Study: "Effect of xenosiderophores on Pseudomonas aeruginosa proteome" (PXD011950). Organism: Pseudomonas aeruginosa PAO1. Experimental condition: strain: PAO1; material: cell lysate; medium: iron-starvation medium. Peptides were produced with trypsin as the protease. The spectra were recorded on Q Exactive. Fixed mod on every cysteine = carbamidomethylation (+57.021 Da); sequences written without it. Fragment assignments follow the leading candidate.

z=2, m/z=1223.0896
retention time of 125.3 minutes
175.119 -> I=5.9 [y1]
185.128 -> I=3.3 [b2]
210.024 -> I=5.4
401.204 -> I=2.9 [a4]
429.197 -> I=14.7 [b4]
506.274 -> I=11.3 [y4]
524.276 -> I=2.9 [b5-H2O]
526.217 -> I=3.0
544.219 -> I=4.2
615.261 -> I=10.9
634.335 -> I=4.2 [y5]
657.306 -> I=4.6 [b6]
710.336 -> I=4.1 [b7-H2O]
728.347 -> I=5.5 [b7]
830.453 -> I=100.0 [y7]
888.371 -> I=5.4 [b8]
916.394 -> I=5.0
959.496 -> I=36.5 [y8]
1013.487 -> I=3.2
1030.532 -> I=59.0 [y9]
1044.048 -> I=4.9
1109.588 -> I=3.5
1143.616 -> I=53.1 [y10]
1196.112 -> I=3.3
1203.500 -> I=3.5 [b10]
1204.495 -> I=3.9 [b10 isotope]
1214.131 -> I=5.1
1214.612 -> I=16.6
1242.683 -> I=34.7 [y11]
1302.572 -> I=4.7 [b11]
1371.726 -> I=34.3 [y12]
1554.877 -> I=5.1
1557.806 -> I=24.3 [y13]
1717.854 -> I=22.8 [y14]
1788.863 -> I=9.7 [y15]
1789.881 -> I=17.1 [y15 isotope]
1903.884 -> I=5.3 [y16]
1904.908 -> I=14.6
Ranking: {"IAEDLDACWEVLAEPVQTVMR": "near certain"}
PTMs: only the fixed ones
Calculated monoisotopic mass: 2444.1716 Da
Precursor error: -2.8 ppm
Intensity explained: 85%
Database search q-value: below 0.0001
Protein match: Adenylosuccinate lyase (purB, Q9I0K9)
Residues: 375-395
Precursor neutral mass: 2444.165 Da
Order not fixed by the main ion series: I1-A2, E3-D4, P15-V16, T18-M20